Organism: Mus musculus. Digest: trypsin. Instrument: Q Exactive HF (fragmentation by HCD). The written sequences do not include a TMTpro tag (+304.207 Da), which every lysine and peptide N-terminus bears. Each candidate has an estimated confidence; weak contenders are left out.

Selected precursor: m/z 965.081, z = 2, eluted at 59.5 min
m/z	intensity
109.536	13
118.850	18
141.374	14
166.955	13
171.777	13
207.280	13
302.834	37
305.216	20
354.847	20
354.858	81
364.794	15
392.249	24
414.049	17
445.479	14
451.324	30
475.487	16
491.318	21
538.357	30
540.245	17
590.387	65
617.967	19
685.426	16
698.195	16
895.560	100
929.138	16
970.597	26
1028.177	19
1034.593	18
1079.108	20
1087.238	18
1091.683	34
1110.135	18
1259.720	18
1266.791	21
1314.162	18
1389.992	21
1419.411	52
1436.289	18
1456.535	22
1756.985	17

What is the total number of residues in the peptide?
Residue count: 12.

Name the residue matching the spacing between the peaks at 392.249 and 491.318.
Taking the difference yields 99.069, in agreement with valine (V), residue mass 99.068.

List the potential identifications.
SVVM[+15.9949]TPVPLFSK
Estimated confidence: 99%

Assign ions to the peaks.
305.216 cleaved tag; 392.249 b1; 451.324 y1; 491.318 b2; 538.357 y2; 590.387 b3; 685.426 y3; 895.560 y5; 970.597 b7-CH4SO; 1034.593 b7; 1091.683 y7

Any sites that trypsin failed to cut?
Missed cleavages: none.

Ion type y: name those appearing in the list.
y1, y2, y3, y5 and y7.

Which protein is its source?
Cyclin-G-associated kinase (Gak, Q99KY4), residues 577 to 588.

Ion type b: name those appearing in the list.
b1, b2, b3 and b7.